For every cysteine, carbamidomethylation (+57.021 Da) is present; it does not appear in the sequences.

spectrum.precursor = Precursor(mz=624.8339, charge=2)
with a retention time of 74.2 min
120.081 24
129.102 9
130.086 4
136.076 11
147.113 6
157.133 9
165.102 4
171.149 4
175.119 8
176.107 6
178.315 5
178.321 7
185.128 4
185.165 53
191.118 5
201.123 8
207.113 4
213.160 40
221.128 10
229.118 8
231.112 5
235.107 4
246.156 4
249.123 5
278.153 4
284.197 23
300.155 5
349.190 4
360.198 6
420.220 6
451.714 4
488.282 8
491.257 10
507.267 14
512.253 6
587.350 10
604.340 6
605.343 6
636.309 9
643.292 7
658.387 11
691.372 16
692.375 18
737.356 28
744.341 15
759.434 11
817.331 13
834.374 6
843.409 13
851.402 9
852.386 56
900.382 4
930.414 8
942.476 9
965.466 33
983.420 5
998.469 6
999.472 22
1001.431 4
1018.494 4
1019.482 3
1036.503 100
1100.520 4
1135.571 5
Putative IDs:
- LVALDTEFANR	0.99
PTMs: none; Formula: C55H89N15O18; Calculated mass: 1247.6510 Da; Mass error: +1.8 ppm; Explained intensity: 57%; Observed mass: 1247.653 Da
Assigned peaks: 175.119 = y1, 360.198 = y3, 507.267 = y4, 636.309 = y5, 737.356 = y6, 852.386 = y7, 965.466 = y8, 1036.503 = y9, 1135.571 = y10, 213.160 = b2, 284.197 = b3, 834.374 = y7-18, 1018.494 = y9-18, 1019.482 = y9-17, 185.165 = a2, 157.133 = AL-28 internal, 185.128 = AL internal, 201.123 = LD-28 internal, 229.118 = LD internal, 300.155 = ALD internal, 120.081 = imm F
Likely interfering peptide: FTFCSLASTGR (2+), giving 249.123 = b2, 420.220 = y4, 491.257 = y5, 604.340 = y6, 691.372 = y7, 851.402 = y8, 998.469 = y9

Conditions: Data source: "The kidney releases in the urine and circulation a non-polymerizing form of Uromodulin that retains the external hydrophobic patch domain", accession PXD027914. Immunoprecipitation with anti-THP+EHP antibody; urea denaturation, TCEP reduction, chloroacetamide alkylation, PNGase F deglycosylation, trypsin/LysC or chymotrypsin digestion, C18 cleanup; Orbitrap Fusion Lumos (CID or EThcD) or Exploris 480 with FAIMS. Sample conditions: organism: Homo sapiens; method: Orbitrap Fusion Lumos, trypsin digest, EThcD. Digestion of the proteins employed trypsin. The peptide ions were fragmented by HCD.